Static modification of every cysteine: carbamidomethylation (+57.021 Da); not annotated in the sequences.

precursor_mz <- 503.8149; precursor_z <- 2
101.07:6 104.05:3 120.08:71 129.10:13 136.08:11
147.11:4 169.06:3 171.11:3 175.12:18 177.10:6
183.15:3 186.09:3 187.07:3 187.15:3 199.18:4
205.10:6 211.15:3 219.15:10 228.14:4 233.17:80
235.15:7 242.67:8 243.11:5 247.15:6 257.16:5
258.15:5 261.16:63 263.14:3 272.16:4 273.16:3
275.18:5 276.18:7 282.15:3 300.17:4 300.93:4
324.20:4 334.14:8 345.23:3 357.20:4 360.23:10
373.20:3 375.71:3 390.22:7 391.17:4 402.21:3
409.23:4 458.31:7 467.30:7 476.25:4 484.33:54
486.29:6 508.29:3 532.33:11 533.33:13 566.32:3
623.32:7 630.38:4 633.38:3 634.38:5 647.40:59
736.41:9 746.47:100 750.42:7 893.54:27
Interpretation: IFVYPIVR
Conf.: 99%
Close rivals: none close
PTMs: none
Cleavages seen: 5 of 7
Protein: Nitrogen-regulated PII-like regulator protein (glnK, A0A1D2LXF0)
Location: 97-104
Taxon: Brochothrix thermosphacta
Order not shown by the fragments: P5-V7
Fragment ions:
120.08 imm(F)
136.08 imm(Y)
175.12 y1
183.15 PI-CO internal
211.15 PI internal
219.15 FV-CO internal
233.17 a2
235.15 VY-CO internal
242.67 y4^2
247.15 FV internal
257.16 y2-NH3
261.16 b2
263.14 VY internal
324.20 y5^2
360.23 b3
467.30 y4-NH3
484.33 y4
630.38 y5-NH3
647.40 y5
746.47 y6
893.54 y7

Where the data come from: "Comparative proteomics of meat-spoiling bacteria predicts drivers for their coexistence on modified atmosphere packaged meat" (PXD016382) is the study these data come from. Sample details: material: bacterial cells; medium: meat simulation medium; time: exponential growth phase. The digest was prepared with trypsin. Recorded with HCD fragmentation (instrument: Q Exactive HF-X).